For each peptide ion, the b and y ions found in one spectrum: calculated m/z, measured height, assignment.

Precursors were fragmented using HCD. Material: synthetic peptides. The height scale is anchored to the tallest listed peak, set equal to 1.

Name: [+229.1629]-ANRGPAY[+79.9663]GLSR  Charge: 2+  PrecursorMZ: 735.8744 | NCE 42
BEGIN PEAKS
175.119 1.000 (y1)
262.151 0.390 (y2)
301.207 0.260 (b1)
375.235 0.080 (y3)
398.735 0.090 (b6++)
415.250 0.210 (b2)
432.257 0.180 (y4)
520.250 0.100 (b7++)
528.753 0.070 (y9++)
548.761 0.160 (b8++)
571.351 0.290 (b3)
585.774 0.060 (y10++)
605.303 0.150 (b9++)
628.373 0.090 (b4)
648.819 0.120 (b10++)
675.286 0.050 (y5)
796.463 0.030 (b6)
843.376 0.220 (y7)
900.398 0.460 (y8)
1096.514 0.040 (b8)
1209.598 0.040 (b9)
1296.630 0.070 (b10)
END PEAKS

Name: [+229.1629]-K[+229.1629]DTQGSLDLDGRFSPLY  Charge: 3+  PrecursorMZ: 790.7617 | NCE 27
BEGIN PEAKS
182.081 0.100 (y1)
294.218 0.030 (b1++)
295.165 0.030 (y2)
351.731 0.610 (b2++)
392.218 0.170 (y3)
402.255 0.080 (b3++)
466.284 0.180 (b4++)
494.795 0.120 (b5++)
538.311 0.210 (b6++)
594.853 0.170 (b7++)
652.367 0.750 (b8++)
702.455 0.050 (b2)
708.909 0.120 (b9++)
766.422 1.000 (b10++)
782.420 0.090 (y6)
839.441 0.480 (y7)
946.518 0.030 (b13++)
954.468 0.060 (y8)
990.034 0.120 (b14++)
1067.552 0.150 (y9)
1095.102 0.080 (b16++)
1182.579 0.080 (y10)
1668.823 0.040 (y15)
END PEAKS

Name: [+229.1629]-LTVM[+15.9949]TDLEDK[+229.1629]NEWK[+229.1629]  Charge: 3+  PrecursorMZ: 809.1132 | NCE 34
BEGIN PEAKS
343.254 0.370 (b1)
376.276 0.300 (y1)
444.302 0.260 (b2)
543.370 0.220 (b3)
562.355 0.270 (y2)
581.853 1.000 (y5++)
639.366 0.230 (y6++)
690.406 0.040 (b4)
691.398 0.120 (y3)
703.888 0.070 (y7++)
760.430 0.700 (y8++)
805.441 0.130 (y4)
817.943 0.270 (y9++)
867.971 0.050 (b11++)
868.467 0.140 (y10++)
906.480 0.100 (b6)
932.492 0.070 (b12++)
941.985 0.030 (y11++)
991.519 0.020 (y12++)
1025.532 0.020 (b13++)
1042.043 0.070 (y13++)
1162.698 0.020 (y5)
1277.725 0.020 (y6)
END PEAKS

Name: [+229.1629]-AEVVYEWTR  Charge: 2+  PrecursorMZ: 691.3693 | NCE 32
BEGIN PEAKS
175.119 0.540 (y1)
276.167 0.070 (y2)
301.207 0.250 (b1)
427.214 0.030 (y6++)
430.250 0.460 (b2)
462.246 0.500 (y3)
529.318 0.410 (b3)
591.289 0.070 (y4)
628.387 0.660 (b4)
754.352 0.170 (y5)
791.450 0.420 (b5)
853.420 0.210 (y6)
920.493 1.000 (b6)
952.489 0.320 (y7)
1081.531 0.310 (y8)
1106.572 0.140 (b7)
1207.620 0.170 (b8)
END PEAKS

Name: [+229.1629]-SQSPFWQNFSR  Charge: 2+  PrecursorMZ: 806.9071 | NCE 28
BEGIN PEAKS
175.119 0.570 (y1)
262.151 0.160 (y2)
317.202 0.690 (b1)
409.219 0.130 (y3)
445.261 0.490 (b2)
523.262 0.220 (y4)
532.293 1.000 (b3)
651.321 0.160 (y5)
776.414 0.730 (b5)
837.400 0.200 (y6)
962.493 0.330 (b6)
1081.521 0.850 (y8)
1090.552 0.450 (b7)
1168.553 0.550 (y9)
1204.595 0.230 (b8)
1296.612 0.290 (y10)
1438.695 0.230 (b10)
END PEAKS

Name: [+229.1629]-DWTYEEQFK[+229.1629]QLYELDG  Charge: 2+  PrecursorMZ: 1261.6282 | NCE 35
BEGIN PEAKS
191.066 0.020 (y2)
304.150 0.030 (y3)
345.197 0.750 (b1)
531.276 0.280 (b2)
632.324 0.330 (b3)
795.387 0.160 (b4)
843.432 0.470 (b9++)
907.462 1.000 (b10++)
924.430 0.280 (b5)
964.004 0.770 (b11++)
1045.535 0.580 (b12++)
1053.473 0.230 (b6)
1110.057 0.830 (b13++)
1166.599 0.240 (b14++)
1181.531 0.170 (b7)
1194.657 0.110 (y8)
1224.112 0.480 (b15++)
1328.600 0.100 (b8)
1341.725 0.070 (y9)
1469.784 0.060 (y10)
1598.826 0.040 (y11)
1685.858 0.030 (b9)
1727.869 0.020 (y12)
1890.932 0.040 (y13)
1991.980 0.020 (y14)
END PEAKS

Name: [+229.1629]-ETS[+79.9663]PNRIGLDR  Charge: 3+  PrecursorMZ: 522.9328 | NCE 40
BEGIN PEAKS
175.119 1.000 (y1)
290.146 0.030 (y2)
359.213 0.150 (b1)
365.222 0.060 (y6++)
403.230 0.040 (y3)
460.260 0.480 (b2)
470.770 0.710 (y8++)
497.731 0.030 (b6++)
573.336 0.300 (y5)
END PEAKS

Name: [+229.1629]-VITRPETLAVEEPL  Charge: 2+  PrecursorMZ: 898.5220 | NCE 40
BEGIN PEAKS
132.102 0.090 (y1)
229.155 1.000 (y2)
329.239 0.250 (b1)
442.323 0.180 (b2)
513.811 0.080 (b7++)
543.370 0.080 (b3)
570.353 0.180 (b8++)
605.871 0.510 (b9++)
655.406 0.180 (b10++)
699.471 0.070 (b4)
719.927 0.270 (b11++)
784.448 0.050 (b12++)
925.567 0.060 (b6)
1026.615 0.030 (b7)
1139.699 0.040 (b8)
1210.736 0.100 (b9)
1309.804 0.030 (b10)
1354.721 0.010 (y12)
1438.847 0.090 (b11)
1467.805 0.020 (y13)
1567.889 0.030 (b12)
END PEAKS

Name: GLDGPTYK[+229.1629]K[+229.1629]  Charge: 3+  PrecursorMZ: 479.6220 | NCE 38
BEGIN PEAKS
171.113 0.260 (b2)
286.140 0.080 (b3)
367.270 0.360 (y2++)
376.276 0.340 (y1)
448.802 0.540 (y3++)
499.326 0.550 (y4++)
547.852 0.610 (y5++)
576.363 1.000 (y6++)
633.877 0.750 (y7++)
733.534 0.040 (y2)
896.597 0.020 (y3)
END PEAKS

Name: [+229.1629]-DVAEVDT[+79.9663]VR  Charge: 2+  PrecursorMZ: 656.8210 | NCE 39
BEGIN PEAKS
175.119 1.000 (y1)
274.187 0.810 (y2)
345.197 0.770 (b1)
444.266 0.380 (b2)
515.303 0.390 (b3)
644.345 0.880 (b4)
743.414 0.300 (b5)
858.441 0.360 (b6)
END PEAKS

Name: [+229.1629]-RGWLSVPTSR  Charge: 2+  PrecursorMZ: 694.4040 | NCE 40
BEGIN PEAKS
175.119 1.000 (y1)
262.151 0.070 (y2)
386.271 0.190 (b1)
415.248 0.170 (b5++)
443.293 0.060 (b2)
460.251 0.180 (y4)
464.782 0.100 (b6++)
559.320 0.090 (y5)
607.348 0.090 (b9++)
646.352 0.120 (y6)
742.456 0.060 (b4)
759.436 0.110 (y7)
829.488 0.190 (b5)
928.557 0.170 (b6)
945.515 0.090 (y8)
1002.537 0.320 (y9)
END PEAKS

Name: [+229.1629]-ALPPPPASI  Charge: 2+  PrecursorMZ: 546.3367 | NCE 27
BEGIN PEAKS
132.102 0.062 (y1)
219.134 0.385 (y2)
301.207 0.031 (b1)
387.224 0.077 (y4)
414.291 1.000 (b2)
484.277 0.169 (y5)
511.344 0.400 (b3)
581.329 0.046 (y6)
608.397 0.108 (b4)
678.382 0.092 (y7)
873.540 0.231 (b7)
960.572 0.046 (b8)
END PEAKS

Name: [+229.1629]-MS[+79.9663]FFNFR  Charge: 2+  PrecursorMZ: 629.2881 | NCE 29
BEGIN PEAKS
175.119 0.640 (y1)
322.187 0.430 (y2)
361.211 0.410 (b1)
436.230 0.340 (y3)
528.209 0.390 (b2)
583.299 0.340 (y4)
730.367 1.000 (y5)
822.346 0.250 (b4)
897.365 0.050 (y6)
936.389 0.270 (b5)
1083.457 0.150 (b6)
END PEAKS